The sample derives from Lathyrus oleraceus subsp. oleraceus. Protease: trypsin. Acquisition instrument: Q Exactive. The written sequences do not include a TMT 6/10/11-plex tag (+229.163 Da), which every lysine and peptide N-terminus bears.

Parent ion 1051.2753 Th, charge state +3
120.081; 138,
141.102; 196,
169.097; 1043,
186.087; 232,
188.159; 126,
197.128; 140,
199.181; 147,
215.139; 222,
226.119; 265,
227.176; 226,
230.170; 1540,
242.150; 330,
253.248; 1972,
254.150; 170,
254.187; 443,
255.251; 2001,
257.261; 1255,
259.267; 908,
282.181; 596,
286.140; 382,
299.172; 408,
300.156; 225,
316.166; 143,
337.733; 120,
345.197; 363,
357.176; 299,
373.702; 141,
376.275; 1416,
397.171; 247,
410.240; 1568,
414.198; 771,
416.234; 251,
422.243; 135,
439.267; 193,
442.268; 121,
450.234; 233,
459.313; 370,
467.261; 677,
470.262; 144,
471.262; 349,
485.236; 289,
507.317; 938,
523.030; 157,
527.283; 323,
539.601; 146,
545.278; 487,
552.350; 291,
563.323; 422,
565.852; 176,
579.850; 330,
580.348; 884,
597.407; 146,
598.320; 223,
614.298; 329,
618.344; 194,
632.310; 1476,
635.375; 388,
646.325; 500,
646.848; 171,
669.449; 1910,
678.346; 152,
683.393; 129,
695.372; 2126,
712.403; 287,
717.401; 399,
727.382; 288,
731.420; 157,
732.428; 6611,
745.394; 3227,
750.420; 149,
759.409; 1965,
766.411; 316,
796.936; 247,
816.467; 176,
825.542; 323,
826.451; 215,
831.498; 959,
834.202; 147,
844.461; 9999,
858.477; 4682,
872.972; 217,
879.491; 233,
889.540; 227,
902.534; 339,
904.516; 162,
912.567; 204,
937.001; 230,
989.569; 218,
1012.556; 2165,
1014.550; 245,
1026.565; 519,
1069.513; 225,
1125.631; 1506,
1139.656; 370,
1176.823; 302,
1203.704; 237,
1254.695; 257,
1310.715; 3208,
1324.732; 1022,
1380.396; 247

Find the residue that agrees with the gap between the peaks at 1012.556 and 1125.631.
The gap comes to 113.075. The residue that fits is leucine or isoleucine (L/I), residue mass 113.084.

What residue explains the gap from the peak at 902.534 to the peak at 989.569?
Observed 87.035, residue mass 87.032, matched to serine (S).

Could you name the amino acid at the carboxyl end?
Lysine (K)

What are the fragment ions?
[(141.102, "PA-CO internal"), (169.097, "PA internal"), (186.087, "QG internal"), (197.128, "VP internal"), (199.181, "LI-CO internal"), (215.139, "LT internal"), (226.119, "PQ internal"), (227.176, "LI internal"), (230.170, "tag ion"), (242.150, "IQ internal"), (282.181, "PAI internal"), (286.140, "GID internal"), (299.172, "IQG internal"), (300.156, "IDA internal"), (345.197, "b1"), (357.176, "GIDA internal"), (376.275, "y1"), (410.240, "PAIQ internal"), (414.198, "QGID internal"), (416.234, "b2"), (467.261, "PAIQG internal"), (507.317, "y2"), (545.278, "b3"), (580.348, "PAIQGI internal"), (614.298, "b4-H2O"), (618.344, "y3-NH3"), (632.310, "b4"), (635.375, "y3"), (717.401, "a5"), (727.382, "b5-H2O"), (732.428, "y4"), (745.394, "b5"), (816.467, "a6"), (826.451, "b6-H2O"), (831.498, "y5"), (844.461, "b6"), (902.534, "y6"), (989.569, "y7"), (1012.556, "b8"), (1125.631, "b9"), (1203.704, "y9"), (1310.715, "b11")]

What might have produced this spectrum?
DAESIVPAIQGIDALIILTSAVPQMK
ID confidence: confident

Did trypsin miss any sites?
No missed cleavages.

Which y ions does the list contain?
y1, y2, y3, y4, y5, y6, y7 and y9.

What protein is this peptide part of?
NAD(P)-binding domain-containing protein (KIW84_076528, A0A9D5A2H6, Pisum sativum), residues 90 to 115.

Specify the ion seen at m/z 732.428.
The peak at m/z 732.428 belongs to y4, i.e. the last 4 residues (PQMK), charge 1+.